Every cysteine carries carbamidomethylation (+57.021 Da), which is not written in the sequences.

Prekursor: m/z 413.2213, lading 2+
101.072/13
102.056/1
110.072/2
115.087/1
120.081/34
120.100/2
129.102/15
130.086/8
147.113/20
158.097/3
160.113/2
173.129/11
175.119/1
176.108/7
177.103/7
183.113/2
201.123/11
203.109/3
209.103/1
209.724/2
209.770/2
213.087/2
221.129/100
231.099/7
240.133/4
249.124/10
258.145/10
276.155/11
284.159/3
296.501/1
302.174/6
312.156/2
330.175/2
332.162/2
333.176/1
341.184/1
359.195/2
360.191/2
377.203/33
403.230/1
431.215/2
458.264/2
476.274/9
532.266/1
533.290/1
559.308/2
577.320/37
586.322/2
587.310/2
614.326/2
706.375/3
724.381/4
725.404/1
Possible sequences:
1. TFTVTEK	strong, 90%
Monoisotopic mass: 824.4280 Da; Mass error: +0.1 ppm; Intensity explained: 83%; Residues the ladder does not order: none
Matched peaks: y1+ 147.113; y2+ 276.155; y3+ 377.203; y4+ 476.274; y5+ 577.320; y6+ 724.381; b2+ 249.124; y1-H2O+ 129.102; y1-NH3+ 130.086; y2-H2O+ 258.145; y3-H2O+ 359.195; y4-H2O+ 458.264; y5-H2O+ 559.308; y6-H2O+ 706.375; b3-H2O+ 332.162; a2+ 221.129; int. TV-CO 173.129; int. TV-H2O 183.113; int. TV 201.123; int. TE-H2O 213.087; int. TE 231.099; int. TVT-H2O 284.159; int. TVT 302.174; int. TVTE 431.215; immonium E 102.056; immonium F 120.081

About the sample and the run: Species sampled: Rattus norvegicus. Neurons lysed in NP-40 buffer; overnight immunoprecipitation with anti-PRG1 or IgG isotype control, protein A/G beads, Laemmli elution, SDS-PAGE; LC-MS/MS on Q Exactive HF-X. The peptides come from proteins digested with trypsin. Instrument = Q Exactive HF-X. Fragments with a clear isotope pattern were recalculated as singly charged ions.